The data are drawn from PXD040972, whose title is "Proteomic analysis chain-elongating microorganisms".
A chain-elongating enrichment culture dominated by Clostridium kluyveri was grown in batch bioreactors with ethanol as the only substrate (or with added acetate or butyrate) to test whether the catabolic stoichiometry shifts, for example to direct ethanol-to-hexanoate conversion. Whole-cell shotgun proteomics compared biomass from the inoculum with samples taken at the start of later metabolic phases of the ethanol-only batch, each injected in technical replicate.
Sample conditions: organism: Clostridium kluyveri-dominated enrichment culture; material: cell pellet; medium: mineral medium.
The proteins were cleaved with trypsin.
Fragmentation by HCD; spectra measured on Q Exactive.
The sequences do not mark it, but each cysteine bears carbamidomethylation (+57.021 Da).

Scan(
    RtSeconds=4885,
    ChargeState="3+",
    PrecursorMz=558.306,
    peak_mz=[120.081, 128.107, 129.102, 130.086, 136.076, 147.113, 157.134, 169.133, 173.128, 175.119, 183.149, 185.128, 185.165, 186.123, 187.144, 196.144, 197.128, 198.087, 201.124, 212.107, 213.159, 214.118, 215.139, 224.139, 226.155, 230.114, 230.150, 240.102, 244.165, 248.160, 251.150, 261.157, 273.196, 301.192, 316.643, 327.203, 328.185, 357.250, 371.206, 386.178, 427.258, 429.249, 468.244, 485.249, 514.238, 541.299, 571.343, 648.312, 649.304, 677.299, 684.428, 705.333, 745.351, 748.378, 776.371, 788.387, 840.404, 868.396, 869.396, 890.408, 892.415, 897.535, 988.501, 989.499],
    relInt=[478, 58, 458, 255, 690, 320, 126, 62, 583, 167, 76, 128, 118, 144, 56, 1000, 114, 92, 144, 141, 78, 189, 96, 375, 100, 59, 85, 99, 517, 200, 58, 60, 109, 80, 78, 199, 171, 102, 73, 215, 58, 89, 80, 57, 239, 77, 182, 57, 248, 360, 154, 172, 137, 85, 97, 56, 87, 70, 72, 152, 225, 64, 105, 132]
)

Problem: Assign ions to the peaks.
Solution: {"y1": 147.113, "y2": 244.165, "y3": 357.250, "y5": 571.343, "y6": 684.428, "y8": 897.535, "b4": 386.178, "b5": 514.238, "b6": 677.299, "b7": 776.371, "b8": 890.408, "y1-H2O": 129.102, "y1-NH3": 130.086, "y2-H2O": 226.155, "a6": 649.304, "a7": 748.378, "internal NVI": 327.203, "internal IVD": 328.185, "internal VIVD": 427.258, "Imm-Y": 136.076}

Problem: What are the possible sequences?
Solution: GRGDQYVNVIVDIPK
Estimated confidence: confident

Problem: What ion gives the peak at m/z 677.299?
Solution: m/z 677.299: b6, the first 6 residues (GRGDQY), charge 1+.

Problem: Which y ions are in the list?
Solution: y1, y2, y3, y5, y6 and y8.